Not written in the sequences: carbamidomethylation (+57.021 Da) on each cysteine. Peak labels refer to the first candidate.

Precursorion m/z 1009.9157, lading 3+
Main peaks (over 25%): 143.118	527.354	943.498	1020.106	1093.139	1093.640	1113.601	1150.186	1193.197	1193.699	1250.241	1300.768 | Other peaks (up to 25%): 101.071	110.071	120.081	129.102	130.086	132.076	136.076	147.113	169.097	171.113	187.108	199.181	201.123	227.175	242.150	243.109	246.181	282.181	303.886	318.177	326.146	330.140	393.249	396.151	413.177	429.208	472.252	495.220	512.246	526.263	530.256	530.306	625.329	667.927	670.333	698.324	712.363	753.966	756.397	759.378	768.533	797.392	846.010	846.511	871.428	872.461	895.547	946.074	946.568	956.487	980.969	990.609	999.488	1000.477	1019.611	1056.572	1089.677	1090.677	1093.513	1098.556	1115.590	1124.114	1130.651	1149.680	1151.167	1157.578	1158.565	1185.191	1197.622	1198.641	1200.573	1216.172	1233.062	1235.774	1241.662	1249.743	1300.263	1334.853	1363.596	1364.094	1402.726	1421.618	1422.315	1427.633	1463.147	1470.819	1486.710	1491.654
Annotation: y(1) +K 147.113, y(2) +V 246.181, y(5) +PAI 527.354, y(7) +LK 768.533, y(11) 1235.774, y(12) +V 1334.853, y(12)++ 667.927, y(15)++ +LQD 846.010, y(16)++ +V 895.547, y(17)++ +T 946.074, y(18)++ +F 1019.611, y(19)++ +F 1093.139, y(20)++ +L 1149.680, y(21)++ +S 1193.197, y(22)++ +L 1249.743, y(23)++ +T 1300.263, b(2) +VS 187.108, b(4) +NQ 429.208, b(5) +T 530.256, y(1)-H2O 129.102, y(1)-NH3 130.086, b(2)-H2O 169.097, b(5)-H2O 512.246, b(6)-H2O 625.329, b(7)-H2O 712.363, internal PAI 282.181, internal SNQ 330.140, imm. Q 101.071, imm. F 120.081, y(15)++ isotope 846.511, y(18)++ isotope 1020.106, y(19)++ isotope 1093.640, y(20)++ isotope 1150.186, y(21)++ isotope 1193.699, y(22)++ isotope 1250.241
Sequence: VSNQTLSLFFTVLQDVPVRDLKPAIVK
Confidence in the match: 99%
Chemical formula: C140H231N35O39
Calculated monoisotopic mass: 3026.7168 Da
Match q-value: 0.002
Neutral mass: 3026.725 Da
Order taken from the database: V1-S2, N3-Q4, L13-D15, P17-D20, L21-K22, P23-I25

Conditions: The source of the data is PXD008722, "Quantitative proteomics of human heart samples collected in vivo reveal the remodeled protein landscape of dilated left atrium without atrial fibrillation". Origin (species): Homo sapiens. Sample details: material: right atrium biopsy; clinical group: mitral valve regurgitation; fraction: 7. Digestion enzyme: trypsin. Tandem mass spectra were obtained on Q Exactive by means of HCD fragmentation.